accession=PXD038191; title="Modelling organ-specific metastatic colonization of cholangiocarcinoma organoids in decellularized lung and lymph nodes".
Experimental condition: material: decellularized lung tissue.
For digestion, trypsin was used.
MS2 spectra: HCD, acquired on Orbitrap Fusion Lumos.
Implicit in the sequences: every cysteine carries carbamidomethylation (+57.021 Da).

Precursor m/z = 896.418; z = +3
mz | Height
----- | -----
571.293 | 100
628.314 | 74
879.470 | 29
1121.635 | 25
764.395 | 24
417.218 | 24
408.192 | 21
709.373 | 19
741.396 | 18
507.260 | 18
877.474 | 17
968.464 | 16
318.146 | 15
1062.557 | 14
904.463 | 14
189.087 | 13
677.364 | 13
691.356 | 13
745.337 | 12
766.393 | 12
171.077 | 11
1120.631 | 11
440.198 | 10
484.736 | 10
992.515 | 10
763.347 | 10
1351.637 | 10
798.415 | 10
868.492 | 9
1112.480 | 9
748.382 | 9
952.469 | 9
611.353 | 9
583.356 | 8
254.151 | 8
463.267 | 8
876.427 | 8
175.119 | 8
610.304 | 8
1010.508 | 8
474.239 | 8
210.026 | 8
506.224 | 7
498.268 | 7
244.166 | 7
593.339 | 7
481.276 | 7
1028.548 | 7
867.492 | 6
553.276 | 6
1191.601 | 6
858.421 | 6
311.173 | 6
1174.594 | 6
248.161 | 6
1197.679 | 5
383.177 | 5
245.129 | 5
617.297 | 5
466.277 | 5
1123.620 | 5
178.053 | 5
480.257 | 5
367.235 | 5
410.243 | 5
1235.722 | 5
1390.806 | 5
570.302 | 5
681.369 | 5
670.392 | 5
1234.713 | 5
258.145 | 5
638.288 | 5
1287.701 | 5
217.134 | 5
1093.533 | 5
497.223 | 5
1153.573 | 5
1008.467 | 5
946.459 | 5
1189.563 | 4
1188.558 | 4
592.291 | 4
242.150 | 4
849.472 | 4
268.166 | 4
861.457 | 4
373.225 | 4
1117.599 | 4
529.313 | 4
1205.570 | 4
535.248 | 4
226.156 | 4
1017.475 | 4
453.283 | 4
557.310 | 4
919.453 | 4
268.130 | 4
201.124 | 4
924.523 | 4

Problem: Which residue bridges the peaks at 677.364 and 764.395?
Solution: The observed gap, 87.031, agrees with the residue mass of serine (S), 87.032.

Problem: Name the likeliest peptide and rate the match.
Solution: TGPCFTVISNQMCQ[Deamidated]GQLSGIVCTK
Probability correct: 95%

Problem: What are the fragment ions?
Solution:
| m/z | ion |
|---|---|
| 245.129 | y4-H2O++ |
| 248.161 | y2 |
| 408.192 | y3 |
| 507.260 | y4 |
| 677.364 | y6 |
| 745.337 | b7-H2O |
| 763.347 | b7 |
| 764.395 | y7 |
| 858.421 | b8-H2O |
| 876.427 | b8 |
| 877.474 | y8 |
| 1062.557 | y10 |
| 1174.594 | y11-NH3 |
| 1191.601 | y11 |
| 1205.570 | b11 |
| 1351.637 | y12 |

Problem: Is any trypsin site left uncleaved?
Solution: No.

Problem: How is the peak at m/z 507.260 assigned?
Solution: The signal at m/z 507.260 corresponds to y4, namely the last 4 residues (VCTK), charge 1+.